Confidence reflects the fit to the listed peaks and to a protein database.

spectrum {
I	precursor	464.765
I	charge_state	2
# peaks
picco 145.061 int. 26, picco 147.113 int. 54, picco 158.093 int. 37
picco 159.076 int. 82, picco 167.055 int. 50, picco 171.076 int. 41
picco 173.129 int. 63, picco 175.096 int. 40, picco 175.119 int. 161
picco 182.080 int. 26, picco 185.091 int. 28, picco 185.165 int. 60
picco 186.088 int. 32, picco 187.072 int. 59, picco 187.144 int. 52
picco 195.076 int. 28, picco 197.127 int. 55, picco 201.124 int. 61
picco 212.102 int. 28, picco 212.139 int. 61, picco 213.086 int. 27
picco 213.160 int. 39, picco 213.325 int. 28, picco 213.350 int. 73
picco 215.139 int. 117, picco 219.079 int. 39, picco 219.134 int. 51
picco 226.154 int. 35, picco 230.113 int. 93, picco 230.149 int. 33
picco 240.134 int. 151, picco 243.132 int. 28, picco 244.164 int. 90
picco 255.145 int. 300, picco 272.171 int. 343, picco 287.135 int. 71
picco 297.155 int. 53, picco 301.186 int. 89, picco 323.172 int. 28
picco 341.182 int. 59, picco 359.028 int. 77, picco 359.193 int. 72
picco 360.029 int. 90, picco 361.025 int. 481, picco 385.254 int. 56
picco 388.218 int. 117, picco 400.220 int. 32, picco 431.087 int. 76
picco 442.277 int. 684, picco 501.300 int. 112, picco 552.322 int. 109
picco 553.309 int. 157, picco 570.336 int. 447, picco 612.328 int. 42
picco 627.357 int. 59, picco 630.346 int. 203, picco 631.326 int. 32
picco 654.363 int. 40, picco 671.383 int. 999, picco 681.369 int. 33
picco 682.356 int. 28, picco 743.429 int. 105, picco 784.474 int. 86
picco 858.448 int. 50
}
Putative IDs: {"GSITQGIPR": "firm, 99%"}
Calculated monoisotopic mass: 927.5138 Da
Intensity explained: 59%
Bonds covered: 7 of 8
Protein match: Nuclear receptor corepressor 2 (NCOR2, Q9Y618)
Precursor neutral mass: 927.515 Da
Stretches of unproven order: G1-S2
Matched peaks: 145.06 = b2+ | 158.09 = y1-NH3+ | 173.13 = internal-SI-CO | 175.12 = y1+ | 186.09 = internal-QG | 187.14 = internal-IT-CO | 197.13 = internal-IT-H2O | 201.12 = internal-SI | 212.10 = internal-TQ-H2O | 215.14 = internal-IT | 230.11 = internal-TQ | 230.15 = a3+ | 240.13 = b3-H2O+ | 255.15 = y2-NH3+ | 272.17 = y2+ | 287.14 = internal-TQG | 341.18 = b4-H2O+ | 359.19 = b4+ | 385.25 = y3+ | 400.22 = internal-ITQG | 442.28 = y4+ | 553.31 = y5-NH3+ | 570.34 = y5+ | 671.38 = y6+

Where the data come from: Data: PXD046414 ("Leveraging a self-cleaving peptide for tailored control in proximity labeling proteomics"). The sample was sourced from Homo sapiens. The protein sample was treated with trypsin for digestion. MS instrument: Q Exactive HF. The peak lists were processed by MaxQuant, which moves fragments of known charge to their 1+ m/z.